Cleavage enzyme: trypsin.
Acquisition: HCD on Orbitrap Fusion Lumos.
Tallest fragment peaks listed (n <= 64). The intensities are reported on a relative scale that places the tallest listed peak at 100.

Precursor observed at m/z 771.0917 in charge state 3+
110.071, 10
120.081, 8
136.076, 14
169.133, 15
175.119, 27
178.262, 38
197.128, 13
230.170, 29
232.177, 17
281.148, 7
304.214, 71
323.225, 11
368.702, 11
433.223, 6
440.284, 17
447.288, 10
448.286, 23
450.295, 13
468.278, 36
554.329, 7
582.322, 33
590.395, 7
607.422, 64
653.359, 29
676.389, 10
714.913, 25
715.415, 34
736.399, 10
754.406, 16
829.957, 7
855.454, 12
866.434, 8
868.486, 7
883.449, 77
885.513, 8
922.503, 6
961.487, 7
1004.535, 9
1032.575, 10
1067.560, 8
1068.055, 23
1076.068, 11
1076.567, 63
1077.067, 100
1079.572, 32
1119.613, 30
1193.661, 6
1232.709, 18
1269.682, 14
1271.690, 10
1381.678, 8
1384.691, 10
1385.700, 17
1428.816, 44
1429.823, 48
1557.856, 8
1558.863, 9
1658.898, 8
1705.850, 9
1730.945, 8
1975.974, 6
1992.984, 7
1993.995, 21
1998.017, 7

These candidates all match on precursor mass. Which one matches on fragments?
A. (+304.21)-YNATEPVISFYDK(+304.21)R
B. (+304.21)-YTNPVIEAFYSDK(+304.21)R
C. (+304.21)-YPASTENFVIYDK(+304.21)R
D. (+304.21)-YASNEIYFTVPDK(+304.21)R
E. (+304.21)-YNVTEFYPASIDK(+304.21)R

A
Looking at matched b and y ions, we get 19 for A, 6 for B, 6 for C, 5 for D and 6 for E.

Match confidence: 99%
Fragment matches:
* 120.081 = F immonium
* 136.076 = Y immonium
* 169.133 = internal PV-CO
* 175.119 = y1
* 197.128 = internal PV
* 304.214 = y2++
* 440.284 = a1
* 468.278 = b1
* 554.329 = a2
* 582.322 = b2
* 590.395 = y2-NH3
* 607.422 = y2
* 653.359 = b3
* 714.913 = y9++
* 715.415 = y9++ iso1
* 736.399 = b4-H2O
* 754.406 = b4
* 829.957 = y11++
* 855.454 = a5
* 868.486 = y4-NH3
* 883.449 = b5
* 885.513 = y4
* 922.503 = y13++
* 1032.575 = y5
* 1079.572 = b7
* 1119.613 = y6
* 1232.709 = y7
* 1428.816 = y9
* 1429.823 = y9 iso1
* 1557.856 = y10
* 1558.863 = y10 iso1
* 1658.898 = y11